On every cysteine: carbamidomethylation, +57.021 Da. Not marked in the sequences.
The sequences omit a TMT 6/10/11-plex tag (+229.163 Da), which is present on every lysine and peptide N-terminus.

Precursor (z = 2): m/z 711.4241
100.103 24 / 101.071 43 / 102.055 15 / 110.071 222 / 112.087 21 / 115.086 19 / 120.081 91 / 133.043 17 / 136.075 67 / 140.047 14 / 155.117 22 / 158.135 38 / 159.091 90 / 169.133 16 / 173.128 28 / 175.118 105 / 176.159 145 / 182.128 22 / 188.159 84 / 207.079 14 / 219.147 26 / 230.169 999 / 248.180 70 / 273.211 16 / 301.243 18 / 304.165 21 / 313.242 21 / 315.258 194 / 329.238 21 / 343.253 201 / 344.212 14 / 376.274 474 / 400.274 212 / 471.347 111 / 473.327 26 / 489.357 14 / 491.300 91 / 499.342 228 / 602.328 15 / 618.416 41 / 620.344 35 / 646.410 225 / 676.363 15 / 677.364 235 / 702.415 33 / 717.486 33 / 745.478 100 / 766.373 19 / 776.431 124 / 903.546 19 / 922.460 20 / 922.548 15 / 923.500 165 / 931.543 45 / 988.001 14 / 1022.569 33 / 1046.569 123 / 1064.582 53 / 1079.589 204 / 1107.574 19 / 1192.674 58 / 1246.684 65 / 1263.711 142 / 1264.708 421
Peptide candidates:
1) IGVFVGEDK (99%)
Mods: only the fixed ones; Backbone bonds with an ion: 8 of 8; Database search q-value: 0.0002; Measured neutral mass: 1420.834 Da; Stretches of unproven order: none
Annotated peaks: 102.055: imm E, 120.081: imm F, 230.169: cleaved tag, 304.165: int(GVF), 315.258: a(1), 343.253: b(1), 376.274: y(1), 400.274: b(2), 471.347: a(3), 491.300: y(2), 499.342: b(3), 602.328: y(3)-H2O, 618.416: a(4), 620.344: y(3), 646.410: b(4), 677.364: y(4), 702.415: prec-H2O++, 717.486: a(5), 745.478: b(5), 776.431: y(5), 903.546: a(7), 923.500: y(6), 931.543: b(7), 1022.569: y(7), 1046.569: b(8), 1079.589: y(8)

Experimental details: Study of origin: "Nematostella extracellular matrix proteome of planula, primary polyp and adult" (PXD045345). Species sampled: Nematostella vectensis. Sample conditions: material: decellularized mesoglea (extracellular matrix). Protease for the digest: trypsin. The measurements were made on Q Exactive.